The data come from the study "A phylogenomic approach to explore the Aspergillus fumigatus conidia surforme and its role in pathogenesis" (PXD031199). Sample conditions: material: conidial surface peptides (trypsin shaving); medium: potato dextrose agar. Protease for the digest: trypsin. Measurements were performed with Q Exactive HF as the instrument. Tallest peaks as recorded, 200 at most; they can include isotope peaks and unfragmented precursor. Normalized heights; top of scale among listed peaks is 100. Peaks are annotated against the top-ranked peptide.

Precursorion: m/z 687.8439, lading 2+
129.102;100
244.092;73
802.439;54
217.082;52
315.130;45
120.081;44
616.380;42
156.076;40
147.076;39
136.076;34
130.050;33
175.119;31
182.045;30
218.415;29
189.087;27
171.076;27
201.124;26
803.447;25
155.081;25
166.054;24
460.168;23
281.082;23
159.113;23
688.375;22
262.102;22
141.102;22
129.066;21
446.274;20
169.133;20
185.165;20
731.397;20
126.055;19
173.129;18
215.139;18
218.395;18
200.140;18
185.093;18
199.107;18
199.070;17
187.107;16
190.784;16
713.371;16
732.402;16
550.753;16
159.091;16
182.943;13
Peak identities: 175.119 [y1], 446.274 [y4], 616.380 [y6], 731.397 [y7], 802.439 [y8], 217.082 [b2], 460.168 [b4], 199.070 [b2-H2O], 189.087 [a2], 732.402 [y7 M+1], 803.447 [y8 M+1]
Best hit: TDQDLADAVSLAR (99%)
Chemical formula: C56H95N17O23 | Monoisotopic mass: 1373.6787 Da | Precursor error: -3.9 ppm | Matched intensity: 25% | Cleavages seen: 7 of 12 | Neutral mass: 1373.673 Da | Cleavage: one end was not made by the enzyme